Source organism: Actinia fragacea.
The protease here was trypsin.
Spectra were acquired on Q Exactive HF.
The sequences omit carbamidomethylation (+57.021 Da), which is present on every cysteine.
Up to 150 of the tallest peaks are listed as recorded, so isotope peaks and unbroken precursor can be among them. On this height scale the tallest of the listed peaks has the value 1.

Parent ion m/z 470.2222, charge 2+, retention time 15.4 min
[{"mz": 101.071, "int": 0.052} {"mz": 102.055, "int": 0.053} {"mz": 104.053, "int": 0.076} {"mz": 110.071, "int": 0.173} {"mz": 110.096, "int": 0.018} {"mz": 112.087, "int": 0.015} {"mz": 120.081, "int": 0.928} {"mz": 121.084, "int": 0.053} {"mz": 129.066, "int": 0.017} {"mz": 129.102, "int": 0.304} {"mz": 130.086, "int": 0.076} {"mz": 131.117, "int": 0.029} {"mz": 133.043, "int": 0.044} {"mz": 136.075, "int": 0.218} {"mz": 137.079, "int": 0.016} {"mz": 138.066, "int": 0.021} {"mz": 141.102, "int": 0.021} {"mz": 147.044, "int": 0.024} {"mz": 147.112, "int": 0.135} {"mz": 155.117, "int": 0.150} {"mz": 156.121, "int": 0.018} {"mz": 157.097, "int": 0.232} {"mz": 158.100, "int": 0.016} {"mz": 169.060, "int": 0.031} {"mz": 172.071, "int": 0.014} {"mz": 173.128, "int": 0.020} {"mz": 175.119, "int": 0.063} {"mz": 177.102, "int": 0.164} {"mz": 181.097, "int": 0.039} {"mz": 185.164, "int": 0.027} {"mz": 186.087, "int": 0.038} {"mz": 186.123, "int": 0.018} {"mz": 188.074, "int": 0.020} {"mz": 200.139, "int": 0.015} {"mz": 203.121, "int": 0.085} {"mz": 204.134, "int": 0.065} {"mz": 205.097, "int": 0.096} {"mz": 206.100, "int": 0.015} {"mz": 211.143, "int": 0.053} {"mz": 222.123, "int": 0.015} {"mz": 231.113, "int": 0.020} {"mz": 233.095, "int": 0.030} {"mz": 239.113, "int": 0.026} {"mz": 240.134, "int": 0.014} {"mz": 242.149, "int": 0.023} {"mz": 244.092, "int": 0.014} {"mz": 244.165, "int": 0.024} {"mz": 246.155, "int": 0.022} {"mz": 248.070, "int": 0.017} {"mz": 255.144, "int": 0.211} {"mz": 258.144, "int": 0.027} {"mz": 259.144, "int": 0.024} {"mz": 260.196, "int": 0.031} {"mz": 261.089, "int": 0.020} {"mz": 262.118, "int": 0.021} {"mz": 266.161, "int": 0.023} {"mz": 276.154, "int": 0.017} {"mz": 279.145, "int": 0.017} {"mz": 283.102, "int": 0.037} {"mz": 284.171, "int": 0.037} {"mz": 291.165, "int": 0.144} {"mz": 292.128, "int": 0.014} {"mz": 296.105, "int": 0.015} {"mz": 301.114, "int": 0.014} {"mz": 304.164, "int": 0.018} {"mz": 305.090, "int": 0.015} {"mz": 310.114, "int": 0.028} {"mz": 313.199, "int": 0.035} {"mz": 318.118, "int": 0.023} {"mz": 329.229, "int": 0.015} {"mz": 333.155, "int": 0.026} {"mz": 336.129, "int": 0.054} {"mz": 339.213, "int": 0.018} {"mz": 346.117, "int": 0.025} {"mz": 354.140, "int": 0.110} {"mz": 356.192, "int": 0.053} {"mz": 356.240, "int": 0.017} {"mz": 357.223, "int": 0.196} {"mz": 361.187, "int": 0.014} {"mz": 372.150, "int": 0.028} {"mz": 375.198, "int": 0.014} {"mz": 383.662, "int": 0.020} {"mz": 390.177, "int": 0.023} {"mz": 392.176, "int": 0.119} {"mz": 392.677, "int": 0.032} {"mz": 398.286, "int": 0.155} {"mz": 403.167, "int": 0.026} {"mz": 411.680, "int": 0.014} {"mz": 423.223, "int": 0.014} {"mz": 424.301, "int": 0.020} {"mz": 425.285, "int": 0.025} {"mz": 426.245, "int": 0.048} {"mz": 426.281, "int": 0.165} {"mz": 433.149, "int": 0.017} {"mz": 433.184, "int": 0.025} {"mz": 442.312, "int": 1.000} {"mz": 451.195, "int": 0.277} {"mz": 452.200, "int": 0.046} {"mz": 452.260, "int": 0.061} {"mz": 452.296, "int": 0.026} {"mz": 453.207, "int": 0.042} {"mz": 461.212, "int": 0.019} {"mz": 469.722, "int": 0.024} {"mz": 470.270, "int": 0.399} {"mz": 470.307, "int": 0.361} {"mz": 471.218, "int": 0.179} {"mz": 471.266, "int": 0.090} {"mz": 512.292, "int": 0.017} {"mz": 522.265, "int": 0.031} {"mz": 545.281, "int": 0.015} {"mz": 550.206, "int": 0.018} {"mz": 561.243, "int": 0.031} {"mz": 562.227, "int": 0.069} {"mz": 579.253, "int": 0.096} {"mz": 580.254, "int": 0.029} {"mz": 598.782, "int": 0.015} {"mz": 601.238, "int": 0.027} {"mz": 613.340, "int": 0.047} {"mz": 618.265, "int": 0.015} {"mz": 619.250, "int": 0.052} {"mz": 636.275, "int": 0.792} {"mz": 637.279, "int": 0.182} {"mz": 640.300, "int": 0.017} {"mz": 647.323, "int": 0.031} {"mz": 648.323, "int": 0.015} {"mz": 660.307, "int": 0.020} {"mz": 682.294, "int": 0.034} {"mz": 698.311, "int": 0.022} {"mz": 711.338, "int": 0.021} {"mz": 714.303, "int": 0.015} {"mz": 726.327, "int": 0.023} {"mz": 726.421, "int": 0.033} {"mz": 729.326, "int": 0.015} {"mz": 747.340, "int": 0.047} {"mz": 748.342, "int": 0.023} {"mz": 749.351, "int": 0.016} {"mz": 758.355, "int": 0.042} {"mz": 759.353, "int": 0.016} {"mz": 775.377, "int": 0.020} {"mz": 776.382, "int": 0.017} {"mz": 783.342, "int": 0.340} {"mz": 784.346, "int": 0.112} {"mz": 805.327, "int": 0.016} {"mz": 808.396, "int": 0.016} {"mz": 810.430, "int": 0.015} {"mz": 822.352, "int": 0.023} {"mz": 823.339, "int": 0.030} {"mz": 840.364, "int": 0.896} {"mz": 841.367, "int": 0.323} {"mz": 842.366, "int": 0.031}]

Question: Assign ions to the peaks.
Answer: y1 +K at 147.112 | y2 +G at 204.134 | y3 +S at 291.165 | y4 +C at 451.195 | y5 +Q at 579.253 | y6 +G at 636.275 | y7 +F at 783.342 | y7(2+) at 392.176 | y8 +G at 840.364 | b2 +VG at 157.097 | b3 +F at 304.164 | b4 +G at 361.187 | y1-NH3 at 130.086 | y2-H2O at 186.123 | y4-H2O at 433.184 | y5-H2O at 561.243 | y5-NH3 at 562.227 | y6-H2O at 618.265 | y6-NH3 at 619.250 | y7-NH3(2+) at 383.662 | y8-H2O at 822.352 | y8-NH3 at 823.339 | y8-H2O(2+) at 411.680 | a2 at 129.102 | prec-H2O(2+) at 461.212 | int(GF-CO) at 177.102 | int(GQ) at 186.087 | int(GF) at 205.097 | int(CS) at 248.070 | int(GFG) at 262.118 | int(CSG) at 305.090 | int(FGQ) at 333.155 | int(GQC) at 346.117 | int(GFGQ) at 390.177 | int(GQCS) at 433.149 | Imm-Q at 101.071 | Imm-F at 120.081 | Imm-C(cam) at 133.043 | Imm-F+i at 121.084 | b2+i at 158.100 | int(GF)+i at 206.100 | y7(2+)+i at 392.677 | y4+i at 452.200 | y5+i at 580.254 | y6+i at 637.279 | y7+i at 784.346 | y8+i at 841.367 | y8+2i at 842.366

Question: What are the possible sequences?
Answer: VGFGQCSGK
ID confidence: high, 99%

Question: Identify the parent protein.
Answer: Fumarylacetoacetase (LOC116295459, A0A6P8HUT2, Actinia tenebrosa), residues 403 to 411.

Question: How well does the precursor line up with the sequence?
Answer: m/z (calc) = 470.2213; error = +2.0 ppm.

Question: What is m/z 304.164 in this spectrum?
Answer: m/z 304.164 is labelled b3, which refers to the first 3 residues (VGF), charge 1+.